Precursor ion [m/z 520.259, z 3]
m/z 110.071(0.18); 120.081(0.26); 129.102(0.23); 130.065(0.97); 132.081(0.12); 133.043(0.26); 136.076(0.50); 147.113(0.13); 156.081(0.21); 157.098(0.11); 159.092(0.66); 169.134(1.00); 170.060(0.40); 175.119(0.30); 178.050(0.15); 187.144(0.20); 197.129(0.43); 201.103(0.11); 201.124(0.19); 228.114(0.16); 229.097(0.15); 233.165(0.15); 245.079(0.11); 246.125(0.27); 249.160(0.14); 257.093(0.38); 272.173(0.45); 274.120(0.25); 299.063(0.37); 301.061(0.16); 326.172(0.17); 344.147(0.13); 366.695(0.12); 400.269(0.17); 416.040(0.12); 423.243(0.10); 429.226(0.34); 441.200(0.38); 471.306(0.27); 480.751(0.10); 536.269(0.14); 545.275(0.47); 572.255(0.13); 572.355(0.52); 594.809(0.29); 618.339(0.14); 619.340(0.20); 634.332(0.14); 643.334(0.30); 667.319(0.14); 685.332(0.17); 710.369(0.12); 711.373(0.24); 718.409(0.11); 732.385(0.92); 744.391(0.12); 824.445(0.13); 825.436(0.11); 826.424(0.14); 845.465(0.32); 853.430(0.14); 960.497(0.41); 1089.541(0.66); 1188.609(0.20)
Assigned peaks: immonium C(cam) (133.043), immonium W (159.092), int. PV-CO (169.134), y1 (175.119), int. PV (197.129), int. ED (245.079), a2 (246.125), y2 (272.173), b2 (274.120), int. PVE (326.172), int. VED (344.147), y6²⁺ (366.695), y3 (400.269), y11³⁺ (429.226), int. PVED (441.200), y4 (471.306), y8²⁺ (480.751), y9-H2O²⁺ (536.269), y9²⁺ (545.275), y5 (572.355), y10²⁺ (594.809), y11-H2O²⁺ (634.332), y11²⁺ (643.334), y6 (732.385), y7 (845.465), y8 (960.497), y9 (1089.541), y10 (1188.609)
Putative peptide: WSPVEDIC[Carbamidomethyl]TAKPR, 99%
Molecular formula: C68H107N19O21S; Intensity explained: 57%; Cleavages seen: 11 of 12; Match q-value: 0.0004; Source protein: Antithrombin-III (SERPINC1, A0A6J2EUB4); Measured neutral mass: 1557.755 Da; Order taken from the database: W1-S2

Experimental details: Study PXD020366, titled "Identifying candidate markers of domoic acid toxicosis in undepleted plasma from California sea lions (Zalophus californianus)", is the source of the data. The sample material stems from Zalophus californianus. Recorded for this sample: material: plasma, undepleted. The proteins underwent trypsin digestion. Instrument | Orbitrap Fusion Lumos.